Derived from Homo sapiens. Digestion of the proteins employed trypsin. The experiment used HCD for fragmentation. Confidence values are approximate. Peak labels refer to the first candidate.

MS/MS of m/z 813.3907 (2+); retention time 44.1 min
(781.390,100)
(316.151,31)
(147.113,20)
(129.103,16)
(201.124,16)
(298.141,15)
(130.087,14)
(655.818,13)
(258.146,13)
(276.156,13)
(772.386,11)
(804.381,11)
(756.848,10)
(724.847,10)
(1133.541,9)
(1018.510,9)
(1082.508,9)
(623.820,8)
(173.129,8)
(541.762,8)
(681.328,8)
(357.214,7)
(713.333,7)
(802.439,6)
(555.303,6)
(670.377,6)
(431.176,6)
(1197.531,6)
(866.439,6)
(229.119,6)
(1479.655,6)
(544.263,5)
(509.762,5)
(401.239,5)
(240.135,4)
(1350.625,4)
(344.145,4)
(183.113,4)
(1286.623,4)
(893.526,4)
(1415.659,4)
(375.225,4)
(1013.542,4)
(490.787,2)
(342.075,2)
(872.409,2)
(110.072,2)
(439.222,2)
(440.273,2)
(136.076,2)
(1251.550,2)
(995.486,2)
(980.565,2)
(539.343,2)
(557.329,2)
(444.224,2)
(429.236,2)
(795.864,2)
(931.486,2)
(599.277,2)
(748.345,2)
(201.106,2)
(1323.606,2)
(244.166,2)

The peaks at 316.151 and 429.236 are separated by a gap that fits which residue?
A residue mass of 113.084, that of leucine or isoleucine (L/I), matches the observed gap of 113.085.

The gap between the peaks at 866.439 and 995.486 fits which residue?
Peak-to-peak difference 129.047; matches glutamate (E), residue mass 129.043.

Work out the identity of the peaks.
129.103 y1-H2O
130.087 y1-NH3
147.113 y1
173.129 a2
183.113 b2-H2O
201.124 b2
229.119 DL internal
258.146 y2-H2O
276.156 y2
298.141 b3-H2O
316.151 b3
344.145 DLD internal
357.214 y3-H2O
375.225 y3
401.239 a4
429.236 b4
431.176 SDLD internal
509.762 y9-CH4SO++
541.762 y9++
544.263 b5
599.277 y10++
623.820 y11-CH4SO++
655.818 y11++
681.328 y12-CH4SO++
713.333 y12++
724.847 y13-CH4SO++
756.848 y13++
781.390 parent-CH4SO++
802.439 y7-CH4SO
804.381 parent-H2O++
866.439 y7
931.486 y8-CH4SO
995.486 y8
1082.508 y9
1133.541 y10-CH4SO
1251.550 b11
1286.623 b12-CH4SO
1350.625 b12
1415.659 b13-CH4SO
1479.655 b13

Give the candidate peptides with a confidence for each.
LSDLDSETRSM[Oxidation]VEK (99%)

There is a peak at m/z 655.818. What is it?
The ion y11++ gives the peak at m/z 655.818; it corresponds to the last 11 residues (LDSETRSMVEK), charge 2+.

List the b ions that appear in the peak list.
b2, b3, b4, b5, b11, b12 and b13.

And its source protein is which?
Nuclear migration protein nudC (NUDC, Q9Y266), residues 276 to 289.